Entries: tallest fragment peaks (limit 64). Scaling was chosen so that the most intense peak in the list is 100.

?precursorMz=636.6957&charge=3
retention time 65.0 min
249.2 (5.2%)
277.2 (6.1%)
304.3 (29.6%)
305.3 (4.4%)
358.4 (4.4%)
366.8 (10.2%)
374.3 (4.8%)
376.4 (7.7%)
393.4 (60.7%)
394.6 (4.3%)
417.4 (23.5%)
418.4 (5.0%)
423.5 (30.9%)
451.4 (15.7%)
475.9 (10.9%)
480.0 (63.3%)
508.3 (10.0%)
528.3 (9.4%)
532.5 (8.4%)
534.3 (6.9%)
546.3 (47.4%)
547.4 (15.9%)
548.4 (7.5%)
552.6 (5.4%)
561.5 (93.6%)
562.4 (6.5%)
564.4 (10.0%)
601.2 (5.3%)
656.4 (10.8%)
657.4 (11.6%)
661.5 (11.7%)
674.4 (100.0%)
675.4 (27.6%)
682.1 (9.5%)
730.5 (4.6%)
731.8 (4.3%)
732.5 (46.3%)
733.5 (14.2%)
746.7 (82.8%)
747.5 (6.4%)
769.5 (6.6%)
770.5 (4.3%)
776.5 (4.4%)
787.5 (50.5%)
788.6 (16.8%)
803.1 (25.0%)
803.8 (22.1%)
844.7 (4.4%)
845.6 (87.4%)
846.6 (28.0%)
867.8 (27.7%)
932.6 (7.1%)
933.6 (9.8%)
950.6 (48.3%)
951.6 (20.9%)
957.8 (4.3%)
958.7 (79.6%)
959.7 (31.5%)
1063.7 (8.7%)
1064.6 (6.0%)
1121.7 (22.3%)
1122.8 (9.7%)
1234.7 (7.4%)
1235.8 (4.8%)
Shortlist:
1. [iTRAQ8plex]-AGDIALLYLQEIER - 99%
Mods: an iTRAQ 8-plex tag on the N-terminus | Elemental formula: C79[13C]7H142N21[15N]O26 | Calculated mass: 1907.0671 Da | Matched intensity: 85% | Observed mass: 1907.065 Da
Fragment assignments: 674.4: y5; 561.5: b8^2; 845.6: b6; 746.7: b11^2; 958.7: b7; 480.0: b7^2; 787.5: y6; 950.6: y7; 546.3: y4; 732.5: b5; 959.7: b7+i; 423.5: b6^2; 304.3: y2; 846.6: b6+i; 867.8: b13^2; 675.4: y5+i; 803.1: b12^2; 417.4: y3; 1121.7: b8; 951.6: y7+i; 788.6: y6+i; 547.4: y4+i; 733.5: b5+i; 661.5: b4; 657.4: y5-17; 475.9: y7^2; 656.4: y5-18; 366.8: b5^2; 933.6: y7-17; 1122.8: b8+i; 682.1: b10^2; 528.3: y4-18; 1063.7: y8; 532.5: y8^2; 376.4: b1; 1234.7: b9; 932.6: y7-18; 769.5: y6-18; 1064.6: y8+i; 552.6: b8-18^2; 418.4: y3+i; 1235.8: b9+i

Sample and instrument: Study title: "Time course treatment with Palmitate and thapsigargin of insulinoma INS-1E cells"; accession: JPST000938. Organism(s): Rattus rattus. The sample: material: INS-1E insulinoma cells; strain: INS-1E. Cleaved with trypsin. Instrument: LTQ Orbitrap Velos, CID. Low-resolution MS/MS; allow 0.5 m/z on fragment masses.